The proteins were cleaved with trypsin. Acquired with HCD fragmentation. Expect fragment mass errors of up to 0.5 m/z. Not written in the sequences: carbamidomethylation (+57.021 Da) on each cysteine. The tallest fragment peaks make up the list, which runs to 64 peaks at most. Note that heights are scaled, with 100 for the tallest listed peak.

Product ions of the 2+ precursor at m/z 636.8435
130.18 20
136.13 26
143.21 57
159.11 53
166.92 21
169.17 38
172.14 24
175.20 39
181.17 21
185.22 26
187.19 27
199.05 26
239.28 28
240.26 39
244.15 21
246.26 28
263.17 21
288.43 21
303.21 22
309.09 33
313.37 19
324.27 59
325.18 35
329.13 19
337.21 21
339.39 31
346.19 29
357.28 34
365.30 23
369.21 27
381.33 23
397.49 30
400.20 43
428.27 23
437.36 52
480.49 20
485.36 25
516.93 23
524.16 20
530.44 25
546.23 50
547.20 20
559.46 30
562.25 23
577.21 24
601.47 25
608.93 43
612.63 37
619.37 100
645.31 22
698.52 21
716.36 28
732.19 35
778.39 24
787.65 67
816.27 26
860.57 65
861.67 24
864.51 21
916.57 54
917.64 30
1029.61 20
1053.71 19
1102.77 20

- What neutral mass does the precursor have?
  1271.672 Da = 2 × (m/z − 1.00728).

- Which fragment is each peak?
  175.20 [y1]; 288.43 [y2]; 546.23 [y4]; 645.31 [y5]; 716.36 [y6]; 787.65 [y7]; 916.57 [y8]; 1102.77 [y10]; 357.28 [b4]; 698.52 [y6-H2O]; 240.26 [b3-H2O]; 339.39 [b4-H2O]; 143.21 [a2]; 329.13 [a4]; 547.20 [y4 isotope]; 917.64 [y8 isotope]

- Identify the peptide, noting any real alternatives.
  * GLSVEAAVEELR (99%)

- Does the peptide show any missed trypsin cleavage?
  Missed cleavages: none.

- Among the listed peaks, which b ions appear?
  b4.

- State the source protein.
  Endonuclease MutS2 (mutS2, Q9RSZ3), residues 694 to 705.

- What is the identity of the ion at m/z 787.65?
  m/z: 787.65 | Ion: y7 | Description: the last 7 residues (AAVEELR), charge 1+